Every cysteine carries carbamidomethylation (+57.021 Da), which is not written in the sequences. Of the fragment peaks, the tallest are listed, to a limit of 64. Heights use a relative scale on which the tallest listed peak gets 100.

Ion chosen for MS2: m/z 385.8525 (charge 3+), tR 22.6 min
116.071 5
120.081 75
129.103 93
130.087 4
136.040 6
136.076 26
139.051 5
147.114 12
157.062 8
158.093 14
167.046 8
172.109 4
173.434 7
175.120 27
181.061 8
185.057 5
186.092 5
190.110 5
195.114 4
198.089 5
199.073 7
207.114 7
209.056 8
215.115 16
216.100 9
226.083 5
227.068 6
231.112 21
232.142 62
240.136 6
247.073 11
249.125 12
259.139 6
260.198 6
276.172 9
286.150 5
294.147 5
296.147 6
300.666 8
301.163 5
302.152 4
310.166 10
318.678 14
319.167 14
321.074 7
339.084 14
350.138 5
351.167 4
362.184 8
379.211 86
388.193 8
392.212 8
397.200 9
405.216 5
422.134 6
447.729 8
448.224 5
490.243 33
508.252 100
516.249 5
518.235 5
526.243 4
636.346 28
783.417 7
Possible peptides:
  NEEFKEFGR [confident, 99%]
Mods: none; Chemical formula: C51H74N14O17; Precursor mass error: +0.0 ppm; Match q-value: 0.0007; Protein: Elongation factor Ts (tsf, Q8R600); Position in protein: 88-96
Interpreted peaks:
imm(F)	120.081
y1-NH3	158.093
y1	175.120
y3^2	190.110
y2-NH3	215.115
a2	216.100
b2-H2O	226.083
b2-NH3	227.068
y2	232.142
int. FK	276.172
y5-NH3^2	310.166
y5^2	318.678
y3-NH3	362.184
y3	379.211
y6^2	392.212
int. EFK	405.216
y7-H2O^2	447.729
y7-NH3^2	448.224
y4-H2O	490.243
y4	508.252
y5	636.346
y6	783.417

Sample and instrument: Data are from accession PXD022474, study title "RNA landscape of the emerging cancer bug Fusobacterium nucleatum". This one is from Fusobacterium nucleatum subsp. nucleatum ATCC 23726. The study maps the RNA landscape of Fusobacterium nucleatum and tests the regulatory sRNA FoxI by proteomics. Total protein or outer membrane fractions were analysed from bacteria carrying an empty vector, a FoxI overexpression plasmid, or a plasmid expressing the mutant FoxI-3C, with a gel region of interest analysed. The sample: strain: ATCC 23726. enzyme=trypsin. Instrument: Orbitrap Fusion, HCD.